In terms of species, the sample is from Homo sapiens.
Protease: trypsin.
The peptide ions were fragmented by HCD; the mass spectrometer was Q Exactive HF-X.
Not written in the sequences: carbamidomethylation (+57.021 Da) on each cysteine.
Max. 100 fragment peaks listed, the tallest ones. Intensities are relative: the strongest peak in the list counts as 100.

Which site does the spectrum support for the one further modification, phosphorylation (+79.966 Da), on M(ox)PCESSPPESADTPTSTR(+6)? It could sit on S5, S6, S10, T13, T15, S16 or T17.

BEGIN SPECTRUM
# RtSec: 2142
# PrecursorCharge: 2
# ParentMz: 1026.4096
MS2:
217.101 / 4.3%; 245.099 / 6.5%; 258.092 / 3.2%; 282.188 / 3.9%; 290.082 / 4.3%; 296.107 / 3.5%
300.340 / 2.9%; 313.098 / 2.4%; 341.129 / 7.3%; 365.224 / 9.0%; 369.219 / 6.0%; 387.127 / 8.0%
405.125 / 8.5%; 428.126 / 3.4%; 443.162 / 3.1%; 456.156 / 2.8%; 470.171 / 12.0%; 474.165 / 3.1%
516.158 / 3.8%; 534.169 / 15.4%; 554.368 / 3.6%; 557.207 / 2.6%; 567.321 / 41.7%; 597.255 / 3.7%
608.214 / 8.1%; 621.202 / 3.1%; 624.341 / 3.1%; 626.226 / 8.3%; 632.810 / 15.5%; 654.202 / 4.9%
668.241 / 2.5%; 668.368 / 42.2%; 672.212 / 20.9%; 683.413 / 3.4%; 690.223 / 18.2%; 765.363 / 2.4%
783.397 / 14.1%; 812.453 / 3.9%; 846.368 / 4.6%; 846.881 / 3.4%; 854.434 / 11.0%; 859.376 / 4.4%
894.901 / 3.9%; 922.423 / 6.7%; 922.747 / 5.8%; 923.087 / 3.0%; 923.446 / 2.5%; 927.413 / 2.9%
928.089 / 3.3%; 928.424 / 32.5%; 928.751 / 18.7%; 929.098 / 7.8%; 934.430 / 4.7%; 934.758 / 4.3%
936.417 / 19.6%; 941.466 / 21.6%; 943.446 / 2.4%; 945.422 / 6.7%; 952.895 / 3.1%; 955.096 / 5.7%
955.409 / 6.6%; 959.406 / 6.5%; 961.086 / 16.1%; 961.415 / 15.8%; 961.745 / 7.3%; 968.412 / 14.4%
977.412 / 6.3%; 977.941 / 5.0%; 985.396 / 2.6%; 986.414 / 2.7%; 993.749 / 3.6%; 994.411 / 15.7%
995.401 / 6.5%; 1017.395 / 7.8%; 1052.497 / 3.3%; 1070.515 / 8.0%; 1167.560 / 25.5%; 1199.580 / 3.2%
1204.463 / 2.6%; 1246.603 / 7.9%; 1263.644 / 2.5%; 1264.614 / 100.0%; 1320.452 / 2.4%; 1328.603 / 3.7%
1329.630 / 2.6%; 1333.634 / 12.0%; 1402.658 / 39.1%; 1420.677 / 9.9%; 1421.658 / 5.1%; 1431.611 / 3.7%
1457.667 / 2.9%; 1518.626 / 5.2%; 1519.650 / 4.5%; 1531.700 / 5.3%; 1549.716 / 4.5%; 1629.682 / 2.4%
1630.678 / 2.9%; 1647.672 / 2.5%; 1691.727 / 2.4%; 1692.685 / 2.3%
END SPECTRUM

With the modification at S6, the peptide reads M(ox)PCESS(ph)PPESADTPTSTR(+6). ion(s): b5 at 621.202 and y13 at 1431.611 | fits: S6 | does not fit: S5. The signal assigned to y9 at 941.466, y11 at 1167.560 and y12 at 1264.614 is compatible with S6 and not with S10. Judged by y6 at 668.368, y11 at 1167.560 and y12 at 1264.614, the fit is to S6 and not to T13.

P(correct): 99%
Annotated peaks:
mz,ion
217.101,a2
245.099,b2
258.092,int. PC
282.188,y2
290.082,int. CE
341.129,b3-CH4SO
369.219,y3
405.125,b3
470.171,b4-CH4SO
474.165,int. PCES
516.158,b4-H2O
534.169,b4
557.207,b5-CH4SO
567.321,y5
597.255,int. PPESAD
621.202,b5
632.810,y12 2+
668.368,y6
690.223,b6-H3PO4
783.397,y7
854.434,y8
923.446,y9-H2O
941.466,y9
952.895,y17 2+
977.412,precursor-H3PO4 2+
994.411,precursor-CH4SO 2+
1017.395,precursor-H2O 2+
1052.497,y10-H2O
1070.515,y10
1167.560,y11
1246.603,y12-H2O
1264.614,y12
1320.452,b12-CH4SO
1333.634,y13-H3PO4
1420.677,y14-H3PO4
1431.611,y13
1549.716,y15-H3PO4
1629.682,y15-H2O
1630.678,y15-H2O isotope